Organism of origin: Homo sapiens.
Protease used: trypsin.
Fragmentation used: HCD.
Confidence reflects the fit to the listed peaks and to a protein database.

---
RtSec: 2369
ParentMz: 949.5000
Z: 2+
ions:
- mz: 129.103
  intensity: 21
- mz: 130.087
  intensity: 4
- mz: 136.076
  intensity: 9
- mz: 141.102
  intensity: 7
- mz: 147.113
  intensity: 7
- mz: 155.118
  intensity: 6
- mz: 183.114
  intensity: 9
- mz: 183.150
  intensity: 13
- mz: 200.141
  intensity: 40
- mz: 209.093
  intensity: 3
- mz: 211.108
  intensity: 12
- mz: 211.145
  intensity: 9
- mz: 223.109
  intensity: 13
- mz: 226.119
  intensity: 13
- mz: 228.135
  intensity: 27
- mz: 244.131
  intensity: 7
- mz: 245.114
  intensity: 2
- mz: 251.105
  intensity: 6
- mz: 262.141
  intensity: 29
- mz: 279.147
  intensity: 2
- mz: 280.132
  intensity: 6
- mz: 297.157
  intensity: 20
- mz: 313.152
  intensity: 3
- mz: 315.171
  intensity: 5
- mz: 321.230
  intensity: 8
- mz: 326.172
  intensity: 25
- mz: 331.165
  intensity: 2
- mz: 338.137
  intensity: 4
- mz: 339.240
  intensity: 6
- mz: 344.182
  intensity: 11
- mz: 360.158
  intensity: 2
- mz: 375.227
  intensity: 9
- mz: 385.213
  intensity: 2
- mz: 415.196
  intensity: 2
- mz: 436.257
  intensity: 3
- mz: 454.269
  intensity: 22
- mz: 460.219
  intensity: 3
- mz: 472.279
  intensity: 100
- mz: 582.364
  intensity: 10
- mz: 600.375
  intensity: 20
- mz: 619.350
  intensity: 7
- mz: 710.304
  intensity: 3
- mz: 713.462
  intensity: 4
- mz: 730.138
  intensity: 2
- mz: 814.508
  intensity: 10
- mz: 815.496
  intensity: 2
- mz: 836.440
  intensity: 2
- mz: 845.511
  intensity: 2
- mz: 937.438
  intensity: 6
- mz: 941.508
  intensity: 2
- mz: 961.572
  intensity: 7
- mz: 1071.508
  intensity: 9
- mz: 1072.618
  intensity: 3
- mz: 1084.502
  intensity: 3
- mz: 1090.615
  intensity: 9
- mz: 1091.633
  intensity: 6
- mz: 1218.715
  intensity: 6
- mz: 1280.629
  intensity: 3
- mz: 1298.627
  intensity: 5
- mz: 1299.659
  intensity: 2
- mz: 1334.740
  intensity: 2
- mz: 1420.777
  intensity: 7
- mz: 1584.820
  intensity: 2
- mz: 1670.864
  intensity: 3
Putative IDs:
1) NISYSDKEFTIKPLDK (0.99)
PTMs: none | Share of listed intensity explained: 81% | Species: Homo sapiens
Interpreted peaks:
- 147.113: y1+
- 262.141: y2+
- 375.227: y3+
- 472.279: y4+
- 600.375: y5+
- 713.462: y6+
- 814.508: y7+
- 961.572: y8+
- 1090.615: y9+
- 1218.715: y10+
- 1420.777: y12+
- 1670.864: y14+
- 228.135: b2+
- 315.171: b3+
- 937.438: b8+
- 1084.502: b9+
- 1298.627: b11+
- 129.103: y1-H2O+
- 130.087: y1-NH3+
- 244.131: y2-H2O+
- 245.114: y2-NH3+
- 454.269: y4-H2O+
- 582.364: y5-H2O+
- 1072.618: y9-H2O+
- 211.108: b2-NH3+
- 297.157: b3-H2O+
- 460.219: b4-H2O+
- 1280.629: b11-H2O+
- 200.141: a2+
- 183.150: internal PL-CO
- 211.145: internal PL
- 223.109: internal SY-CO
- 251.105: internal SY
- 313.152: internal SDK-H2O
- 326.172: internal PLD
- 331.165: internal SDK
- 338.137: internal SYS
- 339.240: internal IKP
- 136.076: imm(Y)